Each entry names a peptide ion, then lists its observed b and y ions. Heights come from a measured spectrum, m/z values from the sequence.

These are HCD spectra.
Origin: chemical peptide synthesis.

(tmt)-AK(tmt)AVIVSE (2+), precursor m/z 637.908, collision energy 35
148.060	4 y1
235.092	10 y2
301.207	2 b1
334.161	2 y3
414.789	82 b4(2+)
471.331	100 b5(2+)
520.865	63 b6(2+)
564.381	18 b7(2+)
658.465	3 b2
729.502	5 b3
828.571	11 b4
941.655	8 b5
974.608	2 y7
1040.723	2 b6

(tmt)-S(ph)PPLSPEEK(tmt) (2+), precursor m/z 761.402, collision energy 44
366.210	6 y4(2+)
376.276	68 y1
397.169	56 b1
505.318	44 y2
563.321	9 y8(2+)
634.361	10 y3
731.414	100 y4
818.446	38 y5
931.530	6 y6
1028.583	21 y7
1125.635	15 y8

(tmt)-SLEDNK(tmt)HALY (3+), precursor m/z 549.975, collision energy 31
182.081	2 y1
295.165	2 y2
430.286	2 b2
487.785	2 y6(2+)
503.261	2 y4
559.329	19 b3
573.332	100 b6(2+)
641.861	20 b7(2+)
674.356	13 b4
677.380	8 b8(2+)
788.399	2 b5

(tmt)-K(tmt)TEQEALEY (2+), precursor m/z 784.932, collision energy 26
311.124	1 y2
473.292	2 b4(2+)
537.813	18 b5(2+)
573.332	40 b6(2+)
587.428	2 b1
629.874	58 b7(2+)
694.395	100 b8(2+)
817.518	2 b3
945.577	2 b4
1074.620	4 b5
1145.657	6 b6
1258.741	5 b7

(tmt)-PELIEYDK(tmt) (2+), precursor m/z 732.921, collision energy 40
327.223	2 b1
376.276	100 y1
456.266	84 b2
491.303	18 y2
505.292	1 y6(2+)
569.350	59 b3
654.366	26 y3
682.434	32 b4
783.409	24 y4
811.476	30 b5
896.493	14 y5
974.540	6 b6
1009.577	9 y6
1089.567	15 b7
1138.619	3 y7